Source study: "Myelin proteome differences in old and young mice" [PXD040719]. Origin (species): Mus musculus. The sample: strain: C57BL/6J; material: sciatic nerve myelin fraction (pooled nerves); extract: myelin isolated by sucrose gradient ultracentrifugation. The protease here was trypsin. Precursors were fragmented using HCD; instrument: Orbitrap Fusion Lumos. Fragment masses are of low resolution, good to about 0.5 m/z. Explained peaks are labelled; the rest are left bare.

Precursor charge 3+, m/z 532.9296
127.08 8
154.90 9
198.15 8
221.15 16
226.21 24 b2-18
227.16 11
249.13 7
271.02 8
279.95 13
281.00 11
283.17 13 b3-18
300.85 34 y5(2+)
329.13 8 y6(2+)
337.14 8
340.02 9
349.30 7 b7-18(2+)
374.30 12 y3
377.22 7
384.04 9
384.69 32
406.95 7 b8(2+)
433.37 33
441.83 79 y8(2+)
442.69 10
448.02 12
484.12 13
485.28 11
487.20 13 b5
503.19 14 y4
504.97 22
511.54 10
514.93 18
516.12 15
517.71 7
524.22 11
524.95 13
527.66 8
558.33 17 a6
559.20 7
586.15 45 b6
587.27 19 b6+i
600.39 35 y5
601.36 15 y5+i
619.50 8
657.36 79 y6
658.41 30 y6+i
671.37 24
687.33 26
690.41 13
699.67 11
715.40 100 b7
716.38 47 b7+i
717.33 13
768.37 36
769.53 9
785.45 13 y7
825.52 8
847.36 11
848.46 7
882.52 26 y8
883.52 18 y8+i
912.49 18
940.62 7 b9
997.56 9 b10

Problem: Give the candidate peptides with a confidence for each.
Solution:
  SRGEGVEPQGPEAQR, 0.99

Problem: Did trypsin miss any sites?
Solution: Count: 1. Location: after R2.

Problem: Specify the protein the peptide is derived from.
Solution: Periaxin (Prx, O55103), residues 1190 to 1204.

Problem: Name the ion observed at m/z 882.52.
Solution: Identity of m/z 882.52: y8 - the last 8 residues (PQGPEAQR), charge 1+.